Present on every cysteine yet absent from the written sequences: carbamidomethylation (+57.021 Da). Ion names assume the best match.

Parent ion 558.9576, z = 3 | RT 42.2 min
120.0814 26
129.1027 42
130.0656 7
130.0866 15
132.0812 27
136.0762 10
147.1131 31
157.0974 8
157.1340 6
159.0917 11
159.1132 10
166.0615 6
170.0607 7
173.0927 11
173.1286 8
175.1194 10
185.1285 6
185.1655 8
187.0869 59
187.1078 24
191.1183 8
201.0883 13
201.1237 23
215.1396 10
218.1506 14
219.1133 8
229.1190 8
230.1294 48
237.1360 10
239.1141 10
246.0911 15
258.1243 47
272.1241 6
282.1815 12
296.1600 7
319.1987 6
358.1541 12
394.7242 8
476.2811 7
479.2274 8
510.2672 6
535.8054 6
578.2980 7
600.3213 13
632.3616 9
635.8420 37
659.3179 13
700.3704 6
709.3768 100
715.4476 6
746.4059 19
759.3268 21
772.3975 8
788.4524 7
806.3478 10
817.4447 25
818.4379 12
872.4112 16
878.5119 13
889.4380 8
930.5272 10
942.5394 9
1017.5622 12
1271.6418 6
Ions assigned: 120.0814 (Imm-F) | 129.1027 (y1-H2O) | 130.0866 (y1-NH3) | 147.1131 (y1) | 159.0917 (Imm-W) | 173.0927 (TA internal) | 191.1183 (FA-CO internal) | 201.0883 (AE internal) | 201.1237 (y2-NH3) | 218.1506 (y2) | 219.1133 (FA internal) | 230.1294 (a2) | 258.1243 (b2) | 319.1987 (y3) | 535.8054 (y10^2) | 600.3213 (y11^2) | 635.8420 (y12^2) | 700.3704 (y13-H2O^2) | 709.3768 (y13^2) | 942.5394 (y9)
Top hit: AWFAEQPRPTATTAK [98%]
Formula: C76H115N21O22 | Monoisotopic mass: 1673.8526 Da | Explained intensity: 48% | Protein: Uncharacterized protein (Esi_0006_0221, D8LQP1)

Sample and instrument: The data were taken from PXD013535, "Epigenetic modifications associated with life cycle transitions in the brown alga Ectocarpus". Sampled organism(s): Ectocarpus siliculosus. The sample: strain: Ec32; material: histones from isolated nuclei; extract: acid-extracted histones, SDS-PAGE gel band, protease digest. Protease: trypsin. Mass spectrometer: Q Exactive HF-X. Fragmentation method: HCD.